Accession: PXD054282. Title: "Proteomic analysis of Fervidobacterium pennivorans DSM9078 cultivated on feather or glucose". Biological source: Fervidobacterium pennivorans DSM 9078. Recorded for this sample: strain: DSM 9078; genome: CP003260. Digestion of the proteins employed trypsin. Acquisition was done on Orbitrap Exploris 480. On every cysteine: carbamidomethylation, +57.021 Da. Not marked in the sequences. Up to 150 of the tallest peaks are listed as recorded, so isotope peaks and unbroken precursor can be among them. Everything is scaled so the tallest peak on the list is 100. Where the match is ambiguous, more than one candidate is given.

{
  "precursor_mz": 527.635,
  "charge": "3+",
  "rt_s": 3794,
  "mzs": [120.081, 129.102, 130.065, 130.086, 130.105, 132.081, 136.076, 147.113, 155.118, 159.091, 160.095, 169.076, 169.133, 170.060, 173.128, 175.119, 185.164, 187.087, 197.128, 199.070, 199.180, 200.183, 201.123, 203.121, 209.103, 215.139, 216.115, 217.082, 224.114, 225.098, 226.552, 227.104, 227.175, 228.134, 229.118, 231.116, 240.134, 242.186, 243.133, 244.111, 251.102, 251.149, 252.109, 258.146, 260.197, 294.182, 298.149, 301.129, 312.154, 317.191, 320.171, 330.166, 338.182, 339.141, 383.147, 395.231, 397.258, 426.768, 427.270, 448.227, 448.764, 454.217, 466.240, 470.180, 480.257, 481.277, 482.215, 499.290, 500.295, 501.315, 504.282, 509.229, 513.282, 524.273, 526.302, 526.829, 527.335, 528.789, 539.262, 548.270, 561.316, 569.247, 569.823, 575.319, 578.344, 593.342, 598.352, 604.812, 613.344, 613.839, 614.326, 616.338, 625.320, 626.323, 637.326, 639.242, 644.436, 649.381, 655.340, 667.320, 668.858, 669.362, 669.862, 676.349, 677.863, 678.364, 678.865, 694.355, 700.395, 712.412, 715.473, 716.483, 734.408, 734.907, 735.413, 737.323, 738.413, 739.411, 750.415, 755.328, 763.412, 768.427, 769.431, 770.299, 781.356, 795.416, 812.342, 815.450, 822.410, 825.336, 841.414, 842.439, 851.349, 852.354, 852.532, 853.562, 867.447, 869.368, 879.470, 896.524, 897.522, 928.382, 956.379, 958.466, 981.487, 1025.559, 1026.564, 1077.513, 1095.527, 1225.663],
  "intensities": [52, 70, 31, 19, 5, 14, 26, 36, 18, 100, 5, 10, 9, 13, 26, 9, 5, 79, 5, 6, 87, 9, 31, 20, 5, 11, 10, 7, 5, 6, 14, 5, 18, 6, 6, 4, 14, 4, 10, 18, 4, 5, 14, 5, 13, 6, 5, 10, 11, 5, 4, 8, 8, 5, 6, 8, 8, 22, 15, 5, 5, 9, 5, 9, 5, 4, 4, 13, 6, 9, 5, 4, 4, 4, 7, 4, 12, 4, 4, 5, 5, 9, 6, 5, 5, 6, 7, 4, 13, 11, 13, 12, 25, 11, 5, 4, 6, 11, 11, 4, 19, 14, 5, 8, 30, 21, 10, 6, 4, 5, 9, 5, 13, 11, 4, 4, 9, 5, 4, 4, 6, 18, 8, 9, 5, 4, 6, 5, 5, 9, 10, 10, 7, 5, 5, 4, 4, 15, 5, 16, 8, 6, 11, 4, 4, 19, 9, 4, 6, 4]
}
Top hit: LIESIEKLEEHLK [65%]; else LLESIEKLEEHLK [30%]
Precursor neutral mass: 1579.883 Da
Peak annotations under the best match: y1+ at 147.113, y2+ at 260.197, y3+ at 397.258, y5+ at 655.340, y6+ at 768.427, y7+ at 896.524, y7++ at 448.764, y8+ at 1025.559, y8++ at 513.282, y9++ at 569.823, y10+ at 1225.663, y10++ at 613.344, y11++ at 677.863, y12++ at 734.408, b2+ at 227.175, y1-H2O+ at 129.102, y1-NH3+ at 130.086, y2-H2O+ at 242.186, y5-H2O+ at 637.326, y6-H2O+ at 750.415, y8-H2O++ at 504.282, y9-NH3++ at 561.316, y11-H2O++ at 668.858, a2+ at 199.180, internal-IES-H2O at 312.154, internal-IES at 330.166, y1-H2O+ iso1 at 130.105, a2+ iso1 at 200.183, y11-H2O++ iso1 at 669.362, y11-H2O++ iso2 at 669.862, y11++ iso1 at 678.364, y11++ iso2 at 678.865, y12++ iso1 at 734.907, y12++ iso2 at 735.413, y6+ iso1 at 769.431, y7+ iso1 at 897.522, y8+ iso1 at 1026.564